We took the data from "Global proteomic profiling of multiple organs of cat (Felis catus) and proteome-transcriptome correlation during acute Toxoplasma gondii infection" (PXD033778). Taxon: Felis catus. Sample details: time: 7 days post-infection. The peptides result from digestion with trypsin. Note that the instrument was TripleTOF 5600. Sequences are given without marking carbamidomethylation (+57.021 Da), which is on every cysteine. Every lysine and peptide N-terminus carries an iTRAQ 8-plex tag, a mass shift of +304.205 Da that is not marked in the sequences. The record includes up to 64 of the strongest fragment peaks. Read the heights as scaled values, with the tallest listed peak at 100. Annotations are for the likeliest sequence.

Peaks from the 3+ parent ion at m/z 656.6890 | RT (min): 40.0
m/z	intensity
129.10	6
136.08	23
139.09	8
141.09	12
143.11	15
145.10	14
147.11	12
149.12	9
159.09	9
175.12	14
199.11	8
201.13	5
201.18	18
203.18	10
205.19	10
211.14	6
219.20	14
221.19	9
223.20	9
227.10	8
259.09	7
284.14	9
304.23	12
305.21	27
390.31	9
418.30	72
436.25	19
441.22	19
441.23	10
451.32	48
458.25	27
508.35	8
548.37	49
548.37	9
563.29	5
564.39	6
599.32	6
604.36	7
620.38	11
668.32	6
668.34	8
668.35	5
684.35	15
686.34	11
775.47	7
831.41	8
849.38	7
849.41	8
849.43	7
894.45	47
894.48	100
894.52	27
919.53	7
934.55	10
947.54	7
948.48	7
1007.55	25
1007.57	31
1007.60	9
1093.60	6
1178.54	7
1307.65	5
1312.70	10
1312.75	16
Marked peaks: [(451.32, "y(1)"), (548.37, "y(2)"), (919.53, "y(5)"), (436.25, "b(1)"), (599.32, "b(2)"), (686.34, "b(3)"), (849.41, "b(4)"), (948.48, "b(5)"), (668.34, "b(3)-H2O"), (831.41, "b(4)-H2O"), (136.08, "Imm-Y"), (305.21, "cleaved tag")]
Hits:
  MYSYVTEELPK 99%
Calculated monoisotopic mass: 1967.0535 Da
Explained intensity: 19%
Cleavages seen: 8 of 10
Protein: S-formylglutathione hydrolase (ESD, A0ABI7ZFB1)
Protein's organism: Felis catus
Precursor neutral mass: 1967.045 Da
Order not shown by the fragments: E7-L9